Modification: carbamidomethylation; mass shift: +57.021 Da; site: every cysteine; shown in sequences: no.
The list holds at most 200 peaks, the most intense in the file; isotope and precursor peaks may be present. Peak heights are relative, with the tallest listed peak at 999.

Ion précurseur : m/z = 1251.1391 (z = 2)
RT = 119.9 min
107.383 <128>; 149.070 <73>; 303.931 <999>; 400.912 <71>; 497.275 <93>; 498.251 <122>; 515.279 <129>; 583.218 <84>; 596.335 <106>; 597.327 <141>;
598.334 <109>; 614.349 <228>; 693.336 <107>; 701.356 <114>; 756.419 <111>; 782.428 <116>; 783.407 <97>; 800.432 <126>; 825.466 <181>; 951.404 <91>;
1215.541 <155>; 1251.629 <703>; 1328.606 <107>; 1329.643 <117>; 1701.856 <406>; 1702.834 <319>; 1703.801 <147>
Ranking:
  VSTLNVWPLYICDDGAVIFYR, probable, 90%
PTMs: only the fixed ones
Theoretical neutral mass: 2500.2461 Da
Matched intensity: 41%
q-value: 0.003
Species: Mus musculus
Precursor neutral mass: 2500.264 Da
Peak annotations: 825.47 y7 | 1215.54 y10 | 1328.61 y11 | 1701.86 y14 | 515.28 b5 | 614.35 b6 | 800.43 b7 | 497.28 b5-H2O | 498.25 b5-NH3 | 596.34 b6-H2O | 597.33 b6-NH3 | 782.43 b7-H2O | 783.41 b7-NH3 | 598.33 b6-NH3 isotope

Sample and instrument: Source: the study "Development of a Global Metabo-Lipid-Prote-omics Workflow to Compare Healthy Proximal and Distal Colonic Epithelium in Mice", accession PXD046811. Material from Mus musculus was analysed. The sample: genotype: wild type; health: healthy. enzyme=trypsin. For these measurements the instrument was Q Exactive HF-X and fragmentation was done by HCD.